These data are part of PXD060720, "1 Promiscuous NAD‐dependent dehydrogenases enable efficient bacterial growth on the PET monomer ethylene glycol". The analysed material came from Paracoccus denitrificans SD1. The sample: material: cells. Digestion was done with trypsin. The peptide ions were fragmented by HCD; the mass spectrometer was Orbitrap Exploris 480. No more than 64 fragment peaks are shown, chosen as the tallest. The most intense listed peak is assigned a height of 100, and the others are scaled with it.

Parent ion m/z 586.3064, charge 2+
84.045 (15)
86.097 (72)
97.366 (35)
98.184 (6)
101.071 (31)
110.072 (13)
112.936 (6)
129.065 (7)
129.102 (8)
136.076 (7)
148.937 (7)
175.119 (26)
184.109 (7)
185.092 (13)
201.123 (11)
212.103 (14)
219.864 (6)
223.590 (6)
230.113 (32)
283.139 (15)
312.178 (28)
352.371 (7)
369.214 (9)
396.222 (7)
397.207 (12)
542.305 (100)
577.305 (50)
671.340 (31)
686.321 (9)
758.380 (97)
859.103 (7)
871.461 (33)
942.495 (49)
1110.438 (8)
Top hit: QTALSEPAQAR (confident)
Modified residues: none | Chemical formula: C48H82N16O18 | Calculated monoisotopic mass: 1170.5993 Da | Error: -0.9 ppm | Backbone bonds with an ion: 6 of 10 | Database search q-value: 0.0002 | Order not shown by the fragments: Q1-T2, P7-A10
Marked peaks: Imm-E-H2O 84.045 | Imm-L/I 86.097 | a1 101.071 | y1 175.119 | int. LS 201.123 | b2-H2O 212.103 | b2 230.113 | b3-H2O 283.139 | b4-H2O 396.222 | b4-NH3 397.207 | y5 542.305 | parent-H2O++ 577.305 | y6 671.340 | y7 758.380 | y8 871.461 | y9 942.495